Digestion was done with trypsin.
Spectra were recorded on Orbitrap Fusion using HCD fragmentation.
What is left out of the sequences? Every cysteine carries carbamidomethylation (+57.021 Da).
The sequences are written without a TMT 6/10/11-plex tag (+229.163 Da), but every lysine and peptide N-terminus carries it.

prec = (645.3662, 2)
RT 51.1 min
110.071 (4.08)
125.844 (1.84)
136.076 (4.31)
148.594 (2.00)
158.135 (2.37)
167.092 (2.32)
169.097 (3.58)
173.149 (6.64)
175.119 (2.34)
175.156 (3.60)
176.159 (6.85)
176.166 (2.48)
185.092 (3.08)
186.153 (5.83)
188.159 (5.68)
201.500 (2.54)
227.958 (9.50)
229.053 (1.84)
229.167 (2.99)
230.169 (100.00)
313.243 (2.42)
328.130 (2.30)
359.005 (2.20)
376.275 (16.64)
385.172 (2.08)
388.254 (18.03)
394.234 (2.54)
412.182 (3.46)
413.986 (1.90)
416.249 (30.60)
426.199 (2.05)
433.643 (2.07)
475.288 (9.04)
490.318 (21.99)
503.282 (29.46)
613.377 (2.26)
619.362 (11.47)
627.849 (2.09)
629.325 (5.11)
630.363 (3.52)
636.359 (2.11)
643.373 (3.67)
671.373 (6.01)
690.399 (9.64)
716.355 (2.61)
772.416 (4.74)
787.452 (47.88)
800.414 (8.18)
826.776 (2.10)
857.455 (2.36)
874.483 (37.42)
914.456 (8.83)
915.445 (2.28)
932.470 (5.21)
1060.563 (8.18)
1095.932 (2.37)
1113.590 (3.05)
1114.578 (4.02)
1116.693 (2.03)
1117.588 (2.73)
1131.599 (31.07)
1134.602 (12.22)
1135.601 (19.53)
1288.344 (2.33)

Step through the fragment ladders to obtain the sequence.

Neutral mass 1288.718 Da (precursor m/z 645.3662, 2+).

Here is the y series, read from the C-terminus and starting from water plus a proton (19.018):
y1 376.275: +357.257 = K(+229.16)
y2 490.318: +114.043 = N
y3 619.362: +129.044 = E
y4 690.399: +71.037 = A
y5 787.452: +97.053 = P
y6 874.483: +87.031 = S
From the end of the y ladder to the whole peptide (MH+): 415.24 = W with the terminal +229.16

b series | from N-terminus | start H+ (1.007):
b1 416.249: +415.242 = W with the terminal +229.16
b2 503.282: +87.033 = S
b4 671.373: +168.091 = perhaps A + P (order unknown)
b5 800.414: +129.041 = E
b6 914.456: +114.042 = N
What is left from the last b ion to MH+ less water: 357.26 = K(+229.16)

The peptide matched here is WSPAENK; its mass is calculated as 1288.718 Da.

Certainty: secure, 99%
Fragment assignments: y1 at 376.275, y2 at 490.318, y3 at 619.362, y4 at 690.399, y5 at 787.452, y6 at 874.483, b1 at 416.249, b2 at 503.282, b4 at 671.373, b5 at 800.414, b6 at 914.456, y6-NH3 at 857.455, a1 at 388.254, a2 at 475.288, a4 at 643.373, a5 at 772.416, p-H2O^2 at 636.359, int PA at 169.097, int SP at 185.092, int SPAE at 385.172, int PAEN at 412.182, whole tag at 230.169